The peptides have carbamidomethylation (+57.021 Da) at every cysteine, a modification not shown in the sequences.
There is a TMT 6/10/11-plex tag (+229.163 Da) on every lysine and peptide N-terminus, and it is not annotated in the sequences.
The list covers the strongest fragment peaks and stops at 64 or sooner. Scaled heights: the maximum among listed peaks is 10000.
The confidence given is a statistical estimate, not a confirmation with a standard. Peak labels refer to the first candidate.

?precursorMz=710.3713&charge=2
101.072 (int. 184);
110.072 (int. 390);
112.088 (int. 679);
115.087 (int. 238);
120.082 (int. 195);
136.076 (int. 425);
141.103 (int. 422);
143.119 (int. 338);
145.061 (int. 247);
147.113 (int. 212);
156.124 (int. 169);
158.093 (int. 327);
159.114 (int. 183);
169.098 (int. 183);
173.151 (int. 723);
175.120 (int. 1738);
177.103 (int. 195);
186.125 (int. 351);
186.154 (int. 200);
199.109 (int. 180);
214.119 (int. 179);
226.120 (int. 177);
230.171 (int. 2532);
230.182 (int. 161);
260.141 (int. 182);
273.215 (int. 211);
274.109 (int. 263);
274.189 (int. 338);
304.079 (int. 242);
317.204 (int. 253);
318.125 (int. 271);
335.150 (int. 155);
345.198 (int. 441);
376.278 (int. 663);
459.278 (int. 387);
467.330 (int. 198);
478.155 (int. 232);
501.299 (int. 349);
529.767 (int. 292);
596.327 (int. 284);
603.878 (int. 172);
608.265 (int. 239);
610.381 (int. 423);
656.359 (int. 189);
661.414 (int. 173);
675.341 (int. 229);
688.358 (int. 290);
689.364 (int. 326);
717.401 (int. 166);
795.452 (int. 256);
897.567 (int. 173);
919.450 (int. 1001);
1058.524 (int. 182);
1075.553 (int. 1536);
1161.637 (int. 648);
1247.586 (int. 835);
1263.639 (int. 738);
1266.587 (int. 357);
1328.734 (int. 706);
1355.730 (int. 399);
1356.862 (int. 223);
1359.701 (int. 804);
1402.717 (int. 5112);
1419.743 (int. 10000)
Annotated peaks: 175.120 is y1 +R, 335.150 is y2 +C, 608.265 is y4 +IC, 919.450 is y7 +PTL, 1075.553 is y8 +R, 345.198 is b1 +D, 501.299 is b2 +R, 158.093 is y1-NH3, 318.125 is y2-NH3, 478.155 is y3-NH3, 1058.524 is y8-NH3, 529.767 is y8-NH3^2, 795.452 is b5-NH3, 317.204 is a1, 1419.743 is parent, 112.088 is immonium R-NH3, 230.171 is whole tag
Match: DRPTLICCR, probability 99%
PTMs: only the fixed ones
Molecular formula: C55[13C]4H103N18[15N]O17S2
Calculated monoisotopic mass: 1418.7325 Da
Precursor mass error: -3.2 ppm
Matched intensity: 50%
Cleavages seen: 5 of 8
Observed mass: 1418.728 Da

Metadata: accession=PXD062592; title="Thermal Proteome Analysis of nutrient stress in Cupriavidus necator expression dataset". The analysed material came from Cupriavidus necator H16. The sample: strain: H16; material: cells. The proteins had been digested by trypsin. The measurements were made on Q Exactive. Multiply charged fragments may be listed at their singly charged m/z, since the data were charge-deconvoluted.